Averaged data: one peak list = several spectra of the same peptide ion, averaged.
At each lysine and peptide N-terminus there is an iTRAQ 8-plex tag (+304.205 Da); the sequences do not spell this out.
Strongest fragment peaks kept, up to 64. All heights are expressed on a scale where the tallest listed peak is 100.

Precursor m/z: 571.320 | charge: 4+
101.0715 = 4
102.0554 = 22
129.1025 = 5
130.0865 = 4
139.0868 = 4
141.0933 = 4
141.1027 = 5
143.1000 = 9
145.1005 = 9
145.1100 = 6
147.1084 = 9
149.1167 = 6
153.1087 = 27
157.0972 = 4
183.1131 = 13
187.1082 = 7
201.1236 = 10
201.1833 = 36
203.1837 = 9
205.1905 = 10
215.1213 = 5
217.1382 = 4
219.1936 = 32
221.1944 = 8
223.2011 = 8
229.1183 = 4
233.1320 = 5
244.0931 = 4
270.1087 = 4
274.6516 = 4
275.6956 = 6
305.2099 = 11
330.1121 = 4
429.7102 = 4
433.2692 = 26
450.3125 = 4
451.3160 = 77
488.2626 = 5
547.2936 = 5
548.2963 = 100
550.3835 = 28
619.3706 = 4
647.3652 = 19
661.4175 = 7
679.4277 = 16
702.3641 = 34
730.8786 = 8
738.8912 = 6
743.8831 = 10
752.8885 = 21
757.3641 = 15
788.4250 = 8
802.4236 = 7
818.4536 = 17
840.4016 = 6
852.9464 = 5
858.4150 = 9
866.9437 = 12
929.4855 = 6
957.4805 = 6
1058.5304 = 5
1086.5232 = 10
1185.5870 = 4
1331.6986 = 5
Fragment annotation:
451.32: y1 +K
550.38: y2 +V
275.70: y2^2+
679.43: y3 +E
818.45: y12^2+
433.27: b1 +Q
548.30: b2 +D
647.37: b3 +V
702.36: b10^2+
752.89: b11^2+ +T
802.42: b12^2+ +V
866.94: b13^2+ +E
661.42: y3-H2O
743.88: b11-H2O^2+
619.37: a3
183.11: int TV-H2O
201.12: int TV
229.12: int VE
270.11: int PGD
488.26: int PSFR
101.07: imm. Q
102.06: imm. E
305.21: intact tag
Call: QDVPSFRPGDTVEVK
Posterior probability: 0.99
Chemical formula: C87[13C]14H164N26[15N]2O31; Calculated mass: 2281.2528 Da; Cleavages seen: 8 of 14; Organism: Escherichia coli; Order not fixed by the main ion series: P4-D10

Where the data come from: Origin (species): Escherichia coli. The method of fragmentation was HCD.